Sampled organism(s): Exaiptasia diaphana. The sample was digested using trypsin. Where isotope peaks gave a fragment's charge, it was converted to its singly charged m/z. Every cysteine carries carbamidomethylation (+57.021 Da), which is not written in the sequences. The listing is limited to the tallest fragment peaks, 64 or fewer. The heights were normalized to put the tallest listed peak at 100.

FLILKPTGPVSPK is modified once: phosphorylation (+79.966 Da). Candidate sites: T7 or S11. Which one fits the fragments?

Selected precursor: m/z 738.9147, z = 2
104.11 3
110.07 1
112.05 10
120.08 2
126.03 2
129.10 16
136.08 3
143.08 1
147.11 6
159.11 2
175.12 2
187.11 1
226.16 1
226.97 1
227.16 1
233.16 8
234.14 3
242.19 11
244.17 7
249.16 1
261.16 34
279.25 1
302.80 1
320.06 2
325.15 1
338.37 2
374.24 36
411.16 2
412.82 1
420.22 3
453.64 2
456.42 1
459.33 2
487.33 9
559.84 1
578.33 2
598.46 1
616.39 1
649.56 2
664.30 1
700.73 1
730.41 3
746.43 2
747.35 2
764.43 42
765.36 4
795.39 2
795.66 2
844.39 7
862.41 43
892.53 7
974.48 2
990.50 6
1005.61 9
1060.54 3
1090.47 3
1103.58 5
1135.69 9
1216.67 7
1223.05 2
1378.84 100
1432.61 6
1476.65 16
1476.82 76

The signal assigned to y3 at 411.16 and y6 at 664.30 is compatible with S11 and not with T7. The site is S11, and the peptide is written FLILKPTGPVS(+79.97)PK.

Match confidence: 99%
Assignments: 1476.82 -> p; 862.41 -> y8; 764.43 -> y8-H3PO4; 374.24 -> b3; 261.16 -> b2; 129.10 -> y1-H2O; 242.19 -> LK internal; 1135.69 -> b11-H3PO4; 487.33 -> b4; 1005.61 -> y10-H3PO4; 233.16 -> a2; 892.53 -> y9-H3PO4; 844.39 -> y8-H2O; 244.17 -> y2; 1216.67 -> y11; 990.50 -> y9; 147.11 -> y1; 1103.58 -> y10; 765.36 -> y7; 120.08 -> F immonium; 459.33 -> a4; 411.16 -> y3; 559.84 -> y11-H3PO4^2; 616.39 -> y12-H3PO4^2; 664.30 -> y6; 226.16 -> y2-H2O